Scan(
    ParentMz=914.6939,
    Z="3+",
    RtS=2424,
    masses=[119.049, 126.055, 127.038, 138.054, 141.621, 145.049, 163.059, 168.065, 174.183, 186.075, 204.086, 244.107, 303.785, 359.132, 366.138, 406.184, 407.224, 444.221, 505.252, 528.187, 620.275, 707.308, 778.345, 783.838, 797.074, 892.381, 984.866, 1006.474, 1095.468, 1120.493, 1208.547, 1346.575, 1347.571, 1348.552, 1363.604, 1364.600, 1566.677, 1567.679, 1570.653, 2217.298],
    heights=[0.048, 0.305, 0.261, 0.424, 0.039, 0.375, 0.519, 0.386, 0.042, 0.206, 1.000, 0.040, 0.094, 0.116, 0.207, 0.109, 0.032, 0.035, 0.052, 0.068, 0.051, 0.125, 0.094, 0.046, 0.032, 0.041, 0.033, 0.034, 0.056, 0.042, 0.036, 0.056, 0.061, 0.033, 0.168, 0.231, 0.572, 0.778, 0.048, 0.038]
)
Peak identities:
406.18 → y3 +AC(cam)R
505.25 → y4 +V
620.28 → y5 +D
707.31 → y6 +S
778.35 → y7 +A
892.38 → y8 +N
1120.49 → y10 +DI
244.11 → b2 +GW
359.13 → b3 +D
138.05 → HexNAc fragment
168.07 → HexNAc-2H2O
186.08 → HexNAc-H2O
204.09 → HexNAc
366.14 → HexHexNAc
528.19 → Hex2HexNAc
783.84 → Y1^2+
1363.60 → Y0
1566.68 → Y1
1364.60 → Y0 isotope
1567.68 → Y1 isotope
Interpretation: GWDIN(HexNAc2Hex6)ASDVAC(cam)R - 90%
Precursor error: -5.3 ppm; Intensity explained: 69%; Bond coverage: 8 of 11; Neutral mass: 2741.060 Da; Order taken from the database: G1-W2, A10-R12

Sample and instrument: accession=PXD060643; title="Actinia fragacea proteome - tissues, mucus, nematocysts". The sample originates from Actinia fragacea. The peptides come from proteins digested with trypsin. Tandem mass spectra were obtained on Q Exactive HF by means of HCD fragmentation.